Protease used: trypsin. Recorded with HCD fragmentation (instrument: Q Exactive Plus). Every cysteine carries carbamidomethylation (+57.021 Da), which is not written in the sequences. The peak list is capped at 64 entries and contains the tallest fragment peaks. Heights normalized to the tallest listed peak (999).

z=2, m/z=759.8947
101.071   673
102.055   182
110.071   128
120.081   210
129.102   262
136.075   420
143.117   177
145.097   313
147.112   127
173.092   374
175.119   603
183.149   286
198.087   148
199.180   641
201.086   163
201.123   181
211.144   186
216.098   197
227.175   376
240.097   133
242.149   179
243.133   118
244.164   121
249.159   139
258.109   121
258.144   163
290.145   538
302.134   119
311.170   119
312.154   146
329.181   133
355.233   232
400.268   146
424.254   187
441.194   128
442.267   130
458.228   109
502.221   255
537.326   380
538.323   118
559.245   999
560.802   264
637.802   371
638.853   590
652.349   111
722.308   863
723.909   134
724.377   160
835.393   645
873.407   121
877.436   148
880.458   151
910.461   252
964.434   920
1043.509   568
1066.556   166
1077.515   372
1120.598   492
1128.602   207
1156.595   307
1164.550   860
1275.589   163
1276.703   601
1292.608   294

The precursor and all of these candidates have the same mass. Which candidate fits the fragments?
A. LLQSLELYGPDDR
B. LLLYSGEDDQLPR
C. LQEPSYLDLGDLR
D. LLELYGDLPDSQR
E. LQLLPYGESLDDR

The answer is A, LLQSLELYGPDDR. Per candidate, the matched b and y ions number 13 for A, 3 for B, 2 for C, 3 for D and 5 for E.

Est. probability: 99%
Annotated peaks: 559.25 = y5 | 964.43 = y8 | 722.31 = y6 | 1164.55 = y10 | 101.07 = imm(Q) | 835.39 = y7 | 199.18 = a2 | 175.12 = y1 | 290.15 = y2 | 136.08 = imm(Y) | 227.18 = b2 | 1077.52 = y9 | 637.80 = y11-H2O++ | 1292.61 = y11 | 502.22 = y4 | 355.23 = b3 | 216.10 = int(QS) | 424.25 = b4-H2O | 102.06 = imm(E) | 201.12 = int(SL) | 242.15 = int(LQ) | 1275.59 = y11-NH3 | 198.09 = int(QS-H2O) | 329.18 = int(LQS) | 442.27 = b4 | 311.17 = int(LQS-H2O) | 243.13 = int(LE) | 538.32 = b5-NH3
Probable second peptide in the scan: RTAEQAESLGIPLSVLDDHPK, 3+, precursor 759.40. Ions: 147.11 = y1 | 244.16 = y2 | 873.41 = b8 | 910.46 = y8 | 1043.51 = b10 | 1120.60 = y10 | 1156.60 = b11